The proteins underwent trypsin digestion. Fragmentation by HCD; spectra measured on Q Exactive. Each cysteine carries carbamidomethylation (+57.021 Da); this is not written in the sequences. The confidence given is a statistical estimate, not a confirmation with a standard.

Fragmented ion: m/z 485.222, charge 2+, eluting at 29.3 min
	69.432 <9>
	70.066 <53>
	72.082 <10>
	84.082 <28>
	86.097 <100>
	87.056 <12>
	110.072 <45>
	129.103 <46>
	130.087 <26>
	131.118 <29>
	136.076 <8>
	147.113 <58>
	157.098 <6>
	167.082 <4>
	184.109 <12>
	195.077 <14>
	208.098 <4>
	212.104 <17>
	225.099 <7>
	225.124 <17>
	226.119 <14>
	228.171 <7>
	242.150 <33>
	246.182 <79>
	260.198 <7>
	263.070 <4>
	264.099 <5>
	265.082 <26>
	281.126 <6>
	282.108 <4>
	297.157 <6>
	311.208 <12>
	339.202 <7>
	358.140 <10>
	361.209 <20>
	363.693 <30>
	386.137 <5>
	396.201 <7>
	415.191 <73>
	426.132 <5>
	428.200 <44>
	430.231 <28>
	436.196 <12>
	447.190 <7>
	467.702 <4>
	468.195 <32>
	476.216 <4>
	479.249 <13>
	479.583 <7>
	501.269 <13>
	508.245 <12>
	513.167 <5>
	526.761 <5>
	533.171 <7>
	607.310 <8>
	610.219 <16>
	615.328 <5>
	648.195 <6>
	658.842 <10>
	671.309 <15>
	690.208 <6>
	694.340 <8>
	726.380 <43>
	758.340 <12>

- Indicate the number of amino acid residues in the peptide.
  Peptide length = 8 residues.

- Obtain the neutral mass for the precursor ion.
  That works out to 968.429 Da: (m/z − 1.00728) × 2.

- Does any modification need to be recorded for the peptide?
  Yes (oxidation on M5).

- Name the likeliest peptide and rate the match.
  NPSYM(ox)DVK [firm]

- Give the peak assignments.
  70.066	imm. P
72.082	imm. V
84.082	imm. K-NH3
87.056	a1
129.103	y1-H2O
130.087	y1-NH3
136.076	imm. Y
147.113	y1
184.109	a2
195.077	b2-NH3
212.104	b2
228.171	y2-H2O
246.182	y2
281.126	b3-H2O
282.108	b3-NH3
361.209	y3
396.201	y7-CH4SO 2+
426.132	int YM(ox)D
428.200	y7 2+
476.216	parent-H2O 2+
508.245	y4
513.167	int SYM(ox)D
607.310	y5-CH4SO
610.219	int PSYM(ox)D
671.309	y5
694.340	y6-CH4SO
758.340	y6
Likely also present: IQPQAPGEK (2+, m/z 484.26): b2 242.150, b3 339.202, y4 430.231, y5 501.269, y7 726.380